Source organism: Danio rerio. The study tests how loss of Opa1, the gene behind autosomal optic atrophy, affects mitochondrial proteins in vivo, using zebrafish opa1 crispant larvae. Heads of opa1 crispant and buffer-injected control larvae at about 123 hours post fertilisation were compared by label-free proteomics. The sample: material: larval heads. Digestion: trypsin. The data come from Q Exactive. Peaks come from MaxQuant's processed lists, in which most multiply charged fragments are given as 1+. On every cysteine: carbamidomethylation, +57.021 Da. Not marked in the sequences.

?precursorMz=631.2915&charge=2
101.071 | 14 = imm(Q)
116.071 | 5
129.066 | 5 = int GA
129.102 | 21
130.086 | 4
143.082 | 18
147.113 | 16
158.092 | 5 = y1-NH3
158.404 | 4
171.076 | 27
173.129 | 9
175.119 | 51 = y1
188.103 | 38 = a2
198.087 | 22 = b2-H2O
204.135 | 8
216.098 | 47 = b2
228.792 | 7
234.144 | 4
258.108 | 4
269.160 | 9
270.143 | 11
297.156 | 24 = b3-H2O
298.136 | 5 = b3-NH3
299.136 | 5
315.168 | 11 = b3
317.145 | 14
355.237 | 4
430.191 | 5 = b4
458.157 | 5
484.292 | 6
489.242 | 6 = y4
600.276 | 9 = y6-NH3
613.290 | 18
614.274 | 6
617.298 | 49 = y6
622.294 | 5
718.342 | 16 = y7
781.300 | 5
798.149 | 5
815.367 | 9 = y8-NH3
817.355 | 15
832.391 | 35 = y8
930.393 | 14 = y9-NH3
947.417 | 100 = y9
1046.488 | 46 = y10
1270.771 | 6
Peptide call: NTVDNTGAQADR [very strong]
PTMs: none; Elemental formula: C48H80N18O22; Theoretical neutral mass: 1260.5695 Da; Mass error: -0.8 ppm; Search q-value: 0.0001; Taxon: Danio rerio; Residues the ladder does not order: N1-T2, G7-A8, Q9-D11